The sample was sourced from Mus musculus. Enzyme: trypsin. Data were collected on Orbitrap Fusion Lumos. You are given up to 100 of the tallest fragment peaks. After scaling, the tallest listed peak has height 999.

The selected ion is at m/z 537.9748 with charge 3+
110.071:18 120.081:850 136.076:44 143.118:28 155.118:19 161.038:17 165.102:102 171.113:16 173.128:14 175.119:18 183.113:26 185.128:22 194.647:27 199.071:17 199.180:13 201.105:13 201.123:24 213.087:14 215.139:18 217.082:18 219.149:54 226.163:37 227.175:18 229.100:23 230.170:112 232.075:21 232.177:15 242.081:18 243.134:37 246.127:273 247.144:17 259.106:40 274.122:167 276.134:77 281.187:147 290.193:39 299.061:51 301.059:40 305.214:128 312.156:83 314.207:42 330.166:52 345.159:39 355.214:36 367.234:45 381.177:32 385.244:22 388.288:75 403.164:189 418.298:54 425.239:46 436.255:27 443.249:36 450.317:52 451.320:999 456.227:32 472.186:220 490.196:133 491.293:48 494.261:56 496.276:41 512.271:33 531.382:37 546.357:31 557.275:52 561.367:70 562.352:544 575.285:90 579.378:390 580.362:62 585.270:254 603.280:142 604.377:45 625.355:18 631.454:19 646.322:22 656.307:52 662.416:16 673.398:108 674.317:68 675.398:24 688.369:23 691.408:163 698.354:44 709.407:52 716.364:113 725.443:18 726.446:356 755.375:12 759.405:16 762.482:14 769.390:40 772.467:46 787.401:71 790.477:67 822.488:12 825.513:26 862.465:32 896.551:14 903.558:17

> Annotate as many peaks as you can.
y1 = 451.32 | y1(2+) = 226.16 | y2 = 579.38 | y2(2+) = 290.19 | y3 = 726.45 | y4 = 825.51 | y5 = 896.55 | b2 = 274.12 | b3 = 403.16 | b4 = 490.20 | b5 = 603.28 | b6 = 716.36 | b7 = 787.40 | y2-18 = 561.37 | y2-17 = 562.35 | y3-17(2+) = 355.21 | b4-18 = 472.19 | b5-18 = 585.27 | b6-18 = 698.35 | b7-18 = 769.39 | a2 = 246.13 | a5 = 575.29 | a6 = 688.37 | a7 = 759.41 | int(AV-28) = 143.12 | int(AV) = 171.11 | int(SL-28) = 173.13 | int(SL-18) = 183.11 | int(IA) = 185.13 | int(ES-18) = 199.07 | int(LI-28) = 199.18 | int(SL) = 201.12 | int(IE-28) = 215.14 | int(ES) = 217.08 | int(VF-28) = 219.15 | int(LI) = 227.18 | int(IE) = 243.13 | int(VF) = 247.14 | int(FQ) = 276.13 | int(IES-18) = 312.16 | int(SLI) = 314.21 | int(IES) = 330.17 | int(SLIA) = 385.24 | int(IESL) = 443.25 | F immonium = 120.08 | cleaved tag = 305.21

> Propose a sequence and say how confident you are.
C[+57.0215]IESLIAVFQK[+304.2071], probability 99%

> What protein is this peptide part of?
Protein S100-A11 (S100a11, P50543), residues 8 to 18.